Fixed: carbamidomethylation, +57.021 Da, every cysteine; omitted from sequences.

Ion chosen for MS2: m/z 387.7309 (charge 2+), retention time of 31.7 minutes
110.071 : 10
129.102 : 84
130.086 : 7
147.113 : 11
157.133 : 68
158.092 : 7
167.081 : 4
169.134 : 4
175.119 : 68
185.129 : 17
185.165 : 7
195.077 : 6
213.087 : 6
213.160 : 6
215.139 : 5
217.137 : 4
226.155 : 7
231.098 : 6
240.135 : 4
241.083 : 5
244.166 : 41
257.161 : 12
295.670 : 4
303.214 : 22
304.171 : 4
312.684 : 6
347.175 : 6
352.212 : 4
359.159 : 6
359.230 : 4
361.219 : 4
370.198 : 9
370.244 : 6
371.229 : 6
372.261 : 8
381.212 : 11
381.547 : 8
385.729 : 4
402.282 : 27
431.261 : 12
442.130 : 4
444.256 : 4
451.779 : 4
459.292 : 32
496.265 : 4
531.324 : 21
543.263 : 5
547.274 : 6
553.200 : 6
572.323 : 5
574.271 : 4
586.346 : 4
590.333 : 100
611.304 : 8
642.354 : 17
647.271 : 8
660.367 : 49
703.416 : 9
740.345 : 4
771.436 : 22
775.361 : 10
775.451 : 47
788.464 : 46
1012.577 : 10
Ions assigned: 147.113: y1, 244.166: y2, 372.261: y3, 459.292: y4, 590.333: y5, 295.670: y5++, 703.416: y6, 352.212: y6++, 185.129: b2, 129.102: y1-H2O, 130.086: y1-NH3, 226.155: y2-H2O, 572.323: y5-H2O, 157.133: a2, 347.175: internal MSK
Top candidate: ALMSKPK
ID confidence: high, 99%
PTMs: none; Elemental formula: C34H63N9O9S; Calculated monoisotopic mass: 773.4469 Da; Precursor error: +0.4 ppm; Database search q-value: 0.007
Probable second peptide in the scan: EEIKEEVKR (3+, m/z 387.22): 175.119: y1, 303.214: y2, 402.282: y3, 531.324: y4, 660.367: y5, 788.464: y6

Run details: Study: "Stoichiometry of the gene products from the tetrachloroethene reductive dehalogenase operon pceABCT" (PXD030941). Digestion was done with trypsin. Run on Orbitrap Exploris 480.